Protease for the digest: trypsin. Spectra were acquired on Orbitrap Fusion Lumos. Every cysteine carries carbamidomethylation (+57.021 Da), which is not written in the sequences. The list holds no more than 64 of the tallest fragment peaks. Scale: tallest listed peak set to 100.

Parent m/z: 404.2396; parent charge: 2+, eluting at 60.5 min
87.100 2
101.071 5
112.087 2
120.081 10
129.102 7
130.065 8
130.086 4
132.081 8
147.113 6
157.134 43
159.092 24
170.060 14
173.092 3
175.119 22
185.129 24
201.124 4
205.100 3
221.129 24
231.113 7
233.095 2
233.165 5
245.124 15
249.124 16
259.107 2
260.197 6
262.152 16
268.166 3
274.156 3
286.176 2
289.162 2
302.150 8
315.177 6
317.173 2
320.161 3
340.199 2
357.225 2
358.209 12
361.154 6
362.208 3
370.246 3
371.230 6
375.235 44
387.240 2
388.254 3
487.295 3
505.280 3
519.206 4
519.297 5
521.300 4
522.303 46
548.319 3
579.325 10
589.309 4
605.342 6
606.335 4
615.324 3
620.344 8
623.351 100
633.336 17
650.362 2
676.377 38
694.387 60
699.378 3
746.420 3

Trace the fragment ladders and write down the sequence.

The precursor ion (m/z 404.2396, charge 2+) has a neutral mass of 806.465 Da.

y-ion ladder, read starting at the C-terminus, from H2O plus a proton (19.018):
y1 175.119: +156.101 = R
y2 262.152: +87.033 = S
y3 375.235: +113.083 = L/I
y4 522.303: +147.068 = F
y5 623.351: +101.048 = T
y6 694.387: +71.036 = A
Last y ion to whole peptide (MH+): 113.08 = L/I

In the b series, reading runs from the N-terminus and begins at a proton (1.007):
b2 185.129: +184.122 = a gap consistent with A + L/I
b3 286.176: +101.047 = T

Assigned peptide LATFLSR, theoretical mass 806.465 Da. Note that the steps do not separate L from I.

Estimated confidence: 99%
Peak assignments:
- y5, 623.35
- y6, 694.39
- y4, 522.30
- y3, 375.24
- a2, 157.13
- y6-H2O, 676.38
- b2, 185.13
- internal-TF-CO, 221.13
- y1, 175.12
- internal-TF, 249.12
- y2, 262.15
- y2-NH3, 245.12
- y3-NH3, 358.21
- imm. F, 120.08
- internal-ATF-H2O, 302.15
- internal-TF-H2O, 231.11
- y5-H2O, 605.34
- internal-LS, 201.12
- y4-NH3, 505.28
- internal-TFL, 362.21
- b3-H2O, 268.17
- internal-AT, 173.09
- internal-ATF, 320.16
- imm. R-NH3, 112.09
- b3, 286.18
- y3-H2O, 357.23